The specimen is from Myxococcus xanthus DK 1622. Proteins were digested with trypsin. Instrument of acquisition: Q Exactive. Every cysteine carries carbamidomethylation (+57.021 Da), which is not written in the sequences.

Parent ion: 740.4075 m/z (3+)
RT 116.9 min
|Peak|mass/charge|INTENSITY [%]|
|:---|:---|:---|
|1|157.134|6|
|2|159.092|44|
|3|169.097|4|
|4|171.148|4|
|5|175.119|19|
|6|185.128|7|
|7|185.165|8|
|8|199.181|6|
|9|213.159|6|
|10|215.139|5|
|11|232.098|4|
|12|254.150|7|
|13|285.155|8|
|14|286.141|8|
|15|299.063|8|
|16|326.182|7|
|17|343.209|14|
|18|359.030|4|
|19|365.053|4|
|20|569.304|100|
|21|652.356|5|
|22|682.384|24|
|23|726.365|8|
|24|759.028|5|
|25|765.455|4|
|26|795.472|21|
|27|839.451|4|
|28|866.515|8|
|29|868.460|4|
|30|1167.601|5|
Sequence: ATVGEVLLSPEAWALLPEPAR
ID confidence: 0.90
Calculated monoisotopic mass: 2218.1998 Da
Bond coverage: 6 of 20
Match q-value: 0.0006
Protein match: Tetratricopeptide repeat protein (MXAN_4545, Q1D3R0)
Protein's organism: Myxococcus xanthus
Precursor neutral mass: 2218.201 Da
Matched peaks:
175.119 → y1
343.209 → y3
569.304 → y5
285.155 → y5²⁺
682.384 → y6
795.472 → y7
866.515 → y8
326.182 → y3-NH3
254.150 → b3-H2O
652.356 → b7-H2O
765.455 → b8-H2O
157.134 → internal-AL-CO
169.097 → internal-PA
185.128 → internal-AL
185.165 → internal-VL-CO
213.159 → internal-VL
286.141 → internal-VGE
159.092 → immonium W